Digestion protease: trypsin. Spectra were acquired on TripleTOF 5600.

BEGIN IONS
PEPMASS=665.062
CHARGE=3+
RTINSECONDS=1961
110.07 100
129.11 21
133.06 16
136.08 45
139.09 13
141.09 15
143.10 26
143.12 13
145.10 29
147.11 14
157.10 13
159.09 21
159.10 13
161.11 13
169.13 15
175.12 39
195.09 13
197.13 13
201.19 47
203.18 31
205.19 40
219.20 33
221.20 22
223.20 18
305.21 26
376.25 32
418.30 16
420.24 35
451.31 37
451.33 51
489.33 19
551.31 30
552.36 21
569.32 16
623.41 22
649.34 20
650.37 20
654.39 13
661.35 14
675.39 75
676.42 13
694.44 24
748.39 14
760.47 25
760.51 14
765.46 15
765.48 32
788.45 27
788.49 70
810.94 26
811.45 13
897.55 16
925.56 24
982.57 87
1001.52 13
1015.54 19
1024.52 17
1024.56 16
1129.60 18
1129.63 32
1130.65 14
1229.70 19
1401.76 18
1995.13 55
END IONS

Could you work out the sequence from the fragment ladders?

Precursor (3+) at m/z 665.062: neutral mass 1992.164 Da.

Here is the y series, read from the C-terminus and starting from water plus a proton (19.018):
y1 451.33: +432.31 = K(+304.21)
y3 623.41: +172.08 = possibly A + T
y4 694.44: +71.03 = A
y5 765.48: +71.04 = A
From: last y ion; to: whole peptide (MH+); difference: 1227.69 = unidentified residues

With a proton (1.007) as the starting point, the b ladder from the N-terminus reads:
b1 376.25: +375.24 = A with the terminal +304.21
b2 489.33: +113.08 = L/I
b(n) 675.39: +186.06 = possibly W, or A + D, or E + G
b(n) 788.49: +113.10 = L/I
b(n) 925.56: +137.07 = H
b(n) 982.57: +57.01 = G
b(n) 1129.63: +147.06 = F

The complement of y 765.48 lies 99.07 from b 1129.63: V

From these steps alone: (+304.21)-AL{186.06}LHGFVAA{172.08}K(+304.21). I and L are not distinguished.

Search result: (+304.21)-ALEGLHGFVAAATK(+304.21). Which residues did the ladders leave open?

186.06 = EG (calculated 186.064)
172.08 = AT (calculated 172.085)
Peptide mass: 1992.162 Da (calculated).

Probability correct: 99%
Labelled peaks: 110.07 (H immonium) | 982.57 (b7) | 675.39 (b4) | 788.49 (b5) | 451.33 (y1) | 376.25 (b1) | 765.48 (y5) | 1129.63 (b8) | 694.44 (y4) | 925.56 (b6) | 623.41 (y3) | 552.36 (y2) | 650.37 (b10(2+)) | 489.33 (b2) | 897.55 (a6) | 676.42 (y4-H2O)